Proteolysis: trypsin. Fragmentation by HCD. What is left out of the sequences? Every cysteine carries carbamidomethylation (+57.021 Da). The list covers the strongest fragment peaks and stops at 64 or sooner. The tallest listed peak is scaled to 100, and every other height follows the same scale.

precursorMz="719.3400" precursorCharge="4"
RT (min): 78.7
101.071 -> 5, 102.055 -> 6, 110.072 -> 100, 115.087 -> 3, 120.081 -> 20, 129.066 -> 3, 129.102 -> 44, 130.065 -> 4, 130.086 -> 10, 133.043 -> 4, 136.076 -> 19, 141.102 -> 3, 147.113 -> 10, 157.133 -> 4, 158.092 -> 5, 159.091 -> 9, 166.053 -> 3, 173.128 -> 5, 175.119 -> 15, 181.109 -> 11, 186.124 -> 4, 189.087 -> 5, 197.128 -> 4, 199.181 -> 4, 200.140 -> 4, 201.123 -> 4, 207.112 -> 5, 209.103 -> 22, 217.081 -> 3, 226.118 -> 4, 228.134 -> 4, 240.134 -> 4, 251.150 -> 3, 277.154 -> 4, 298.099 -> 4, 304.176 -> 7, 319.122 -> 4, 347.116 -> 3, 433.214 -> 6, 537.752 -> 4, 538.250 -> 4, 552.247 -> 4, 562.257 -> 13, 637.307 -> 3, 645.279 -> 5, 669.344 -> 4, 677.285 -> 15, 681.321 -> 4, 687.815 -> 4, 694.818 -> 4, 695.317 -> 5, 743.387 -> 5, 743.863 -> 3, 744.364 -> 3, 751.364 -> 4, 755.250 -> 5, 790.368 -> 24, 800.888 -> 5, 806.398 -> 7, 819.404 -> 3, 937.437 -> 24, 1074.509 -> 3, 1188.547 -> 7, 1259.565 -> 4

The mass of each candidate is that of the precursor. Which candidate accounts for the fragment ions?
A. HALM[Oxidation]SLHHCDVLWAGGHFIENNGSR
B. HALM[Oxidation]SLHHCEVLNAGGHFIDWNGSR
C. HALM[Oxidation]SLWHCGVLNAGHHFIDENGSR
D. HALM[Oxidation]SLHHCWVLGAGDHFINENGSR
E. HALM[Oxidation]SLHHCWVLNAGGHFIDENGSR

Option E. In terms of matched b and y ions, the counts are 6 for A, 7 for B, 10 for C, 12 for D and 18 for E.

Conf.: 0.99
Peak annotations:
175.119 y(1) +R
433.214 y(4) +NGS
562.257 y(5) +E
677.285 y(6) +D
790.368 y(7) +I
937.437 y(8) +F
1074.509 y(9) +H
537.752 y(9)²⁺
1188.547 y(11) +GG
1259.565 y(12) +A
743.863 y(14)²⁺ +LN
209.103 b(2) +HA
669.344 b(6)
806.398 b(7) +H
552.247 b(9)²⁺ +HC
645.279 b(10)²⁺ +W
694.818 b(11)²⁺ +V
751.364 b(12)²⁺ +L
158.092 y(1)-NH3
304.176 b(3)-H2O
538.250 b(5)-H2O
181.109 a(2)
101.071 internal-AG-CO
129.066 internal-AG
173.128 internal-SL-CO
200.140 internal-LN-CO
201.123 internal-SL
228.134 internal-LN
251.150 internal-LH
298.099 internal-HC
319.122 internal-CW-CO
347.116 internal-CW
102.055 Imm-E
110.072 Imm-H
120.081 Imm-F
133.043 Imm-C(cam)
159.091 Imm-W
695.317 b(11)²⁺ isotope
744.364 y(14)²⁺ isotope